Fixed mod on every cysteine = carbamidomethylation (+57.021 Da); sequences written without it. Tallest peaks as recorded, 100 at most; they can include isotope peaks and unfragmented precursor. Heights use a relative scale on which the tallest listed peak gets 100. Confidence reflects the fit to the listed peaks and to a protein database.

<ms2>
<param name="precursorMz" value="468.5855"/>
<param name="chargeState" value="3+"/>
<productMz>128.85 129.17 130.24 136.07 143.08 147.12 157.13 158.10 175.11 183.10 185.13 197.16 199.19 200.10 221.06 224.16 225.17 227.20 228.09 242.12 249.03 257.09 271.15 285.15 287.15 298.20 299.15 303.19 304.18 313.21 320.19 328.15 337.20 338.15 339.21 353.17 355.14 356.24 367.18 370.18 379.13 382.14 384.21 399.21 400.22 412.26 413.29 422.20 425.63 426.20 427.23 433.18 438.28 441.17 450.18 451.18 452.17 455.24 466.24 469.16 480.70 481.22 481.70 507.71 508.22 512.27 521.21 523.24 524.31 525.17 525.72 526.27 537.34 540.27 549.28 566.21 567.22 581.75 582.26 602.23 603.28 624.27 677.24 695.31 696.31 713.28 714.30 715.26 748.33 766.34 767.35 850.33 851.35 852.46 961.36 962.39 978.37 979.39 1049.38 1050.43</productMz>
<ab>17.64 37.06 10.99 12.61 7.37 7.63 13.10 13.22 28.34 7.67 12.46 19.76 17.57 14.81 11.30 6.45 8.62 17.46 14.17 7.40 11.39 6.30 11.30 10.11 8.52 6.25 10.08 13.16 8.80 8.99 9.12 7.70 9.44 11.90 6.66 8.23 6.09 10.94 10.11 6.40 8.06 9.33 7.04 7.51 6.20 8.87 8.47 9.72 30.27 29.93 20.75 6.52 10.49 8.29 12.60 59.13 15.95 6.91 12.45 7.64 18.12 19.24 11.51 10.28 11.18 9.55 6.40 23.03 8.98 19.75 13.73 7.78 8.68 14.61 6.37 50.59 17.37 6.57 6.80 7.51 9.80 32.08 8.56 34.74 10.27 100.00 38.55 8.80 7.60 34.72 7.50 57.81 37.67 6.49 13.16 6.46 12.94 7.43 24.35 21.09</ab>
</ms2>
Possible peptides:
  KLIAQHFDFER - firm
Mass error: -0.8 ppm; Protein: DRTGG (Tery_2747, Q110Z4); Position in protein: 338-348
Annotation:
- 175.11: y1+
- 451.18: y3+
- 566.21: y4+
- 713.28: y5+
- 850.33: y6+
- 425.63: y6++
- 978.37: y7+
- 1049.38: y8+
- 525.17: y8++
- 582.26: y9++
- 242.12: b2+
- 355.14: b3+
- 158.10: y1-NH3+
- 433.18: y3-H2O+
- 549.28: y4-NH3+
- 224.16: b2-H2O+
- 338.15: b3-NH3+
- 337.20: b3-H2O+ or b6-H2O++
- 452.17: y3+ M+1
- 567.22: y4+ M+1
- 714.30: y5+ M+1
- 851.35: y6+ M+1
- 979.39: y7+ M+1

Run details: Sample from Trichodesmium erythraeum IMS101. Conditions of this sample: strain: IMS101. Digestion enzyme: trypsin. Instrument: Orbitrap Fusion. Fragments were measured at unit resolution, so match them within 0.5 m/z.